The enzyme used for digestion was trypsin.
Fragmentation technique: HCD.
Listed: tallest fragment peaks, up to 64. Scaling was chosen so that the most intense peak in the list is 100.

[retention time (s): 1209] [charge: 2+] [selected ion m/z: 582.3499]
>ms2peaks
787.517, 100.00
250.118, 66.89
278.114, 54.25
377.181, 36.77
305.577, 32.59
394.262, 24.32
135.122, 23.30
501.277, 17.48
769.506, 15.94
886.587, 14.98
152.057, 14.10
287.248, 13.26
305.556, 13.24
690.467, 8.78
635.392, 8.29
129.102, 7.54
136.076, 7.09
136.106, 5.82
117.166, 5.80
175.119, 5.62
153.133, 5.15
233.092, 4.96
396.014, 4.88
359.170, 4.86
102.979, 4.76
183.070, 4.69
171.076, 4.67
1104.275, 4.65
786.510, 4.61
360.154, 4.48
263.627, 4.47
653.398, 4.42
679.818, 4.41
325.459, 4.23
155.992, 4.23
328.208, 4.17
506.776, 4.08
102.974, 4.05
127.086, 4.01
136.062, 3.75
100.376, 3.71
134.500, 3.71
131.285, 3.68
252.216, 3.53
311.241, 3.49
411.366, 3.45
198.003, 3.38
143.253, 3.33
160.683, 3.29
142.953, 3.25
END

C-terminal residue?
K, that is, lysine.

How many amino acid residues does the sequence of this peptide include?
The peptide has 10 residues.

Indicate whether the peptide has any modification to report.
Yes, report a heavy SILAC label on K6, a heavy SILAC label on K9 and a heavy SILAC label on K10.

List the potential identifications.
{"NYVPPK(+6)GDK(+6)K(+6)": "99%"}

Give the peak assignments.
153.133 -> y1 | 287.248 -> y2 | 690.467 -> y6 | 787.517 -> y7 | 394.262 -> y7^2 | 886.587 -> y8 | 278.114 -> b2 | 377.181 -> b3 | 135.122 -> y1-H2O | 136.106 -> y1-NH3 | 769.506 -> y7-H2O | 359.170 -> b3-H2O | 360.154 -> b3-NH3 | 250.118 -> a2 | 501.277 -> internal-PPK(+6)GD | 635.392 -> internal-PPK(+6)GDK(+6) | 136.076 -> immonium Y

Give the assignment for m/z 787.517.
For m/z 787.517, the assignment is y7: the last 7 residues (PPKGDKK), charge 1+.